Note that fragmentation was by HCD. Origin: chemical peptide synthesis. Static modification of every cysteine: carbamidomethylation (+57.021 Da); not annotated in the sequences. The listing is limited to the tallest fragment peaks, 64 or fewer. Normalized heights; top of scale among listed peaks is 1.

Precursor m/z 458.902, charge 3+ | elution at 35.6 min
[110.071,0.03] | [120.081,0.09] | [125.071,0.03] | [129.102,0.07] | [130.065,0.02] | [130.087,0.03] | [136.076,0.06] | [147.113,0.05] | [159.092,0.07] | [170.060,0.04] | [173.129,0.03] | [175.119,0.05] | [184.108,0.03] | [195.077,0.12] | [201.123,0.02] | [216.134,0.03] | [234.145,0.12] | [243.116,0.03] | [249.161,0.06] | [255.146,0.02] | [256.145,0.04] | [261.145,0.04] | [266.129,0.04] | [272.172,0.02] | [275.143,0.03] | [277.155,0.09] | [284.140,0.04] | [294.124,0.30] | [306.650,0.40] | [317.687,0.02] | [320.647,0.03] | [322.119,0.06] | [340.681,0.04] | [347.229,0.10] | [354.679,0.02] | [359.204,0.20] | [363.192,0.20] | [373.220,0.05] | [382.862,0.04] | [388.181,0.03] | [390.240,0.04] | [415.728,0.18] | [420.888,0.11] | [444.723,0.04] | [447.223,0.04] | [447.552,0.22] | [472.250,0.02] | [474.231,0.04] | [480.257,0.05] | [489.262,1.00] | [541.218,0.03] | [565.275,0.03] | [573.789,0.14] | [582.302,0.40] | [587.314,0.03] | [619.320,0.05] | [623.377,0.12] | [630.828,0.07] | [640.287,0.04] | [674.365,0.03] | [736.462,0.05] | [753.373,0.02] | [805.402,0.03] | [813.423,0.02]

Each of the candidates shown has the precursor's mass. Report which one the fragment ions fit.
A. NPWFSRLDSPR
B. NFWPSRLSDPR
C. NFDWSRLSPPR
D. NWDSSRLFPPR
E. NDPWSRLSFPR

The peptide is NPWFSRLDSPR (A). b and y ions with a match: 9 for A, 6 for B, 3 for C, 3 for D and 3 for E.

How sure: 0.99
Fragment ions: y8(2+) (489.262); y9(2+) (582.302); y3 (359.204); y7(2+) (415.728); y9-NH3(2+) (573.789); b2-NH3 (195.077); y10(3+) (420.888); Imm-F (120.081); y10(2+) (630.828); Imm-W (159.092); y1 (175.119); y8-H2O(2+) (480.257); int PW (284.140); int PW-CO (256.145); y4 (474.231); y5 (587.314); a2 (184.108); y2-NH3 (255.146); y2 (272.172); y7-NH3 (813.423); int SRLD (472.250)
Another precursor seems to contribute: HKDCVLYLLSK [z=3] - y1 (147.113); y2 (234.145); y3 (347.229); b4 (541.218); y5 (623.377); b5 (640.287); y6 (736.462); b6 (753.373)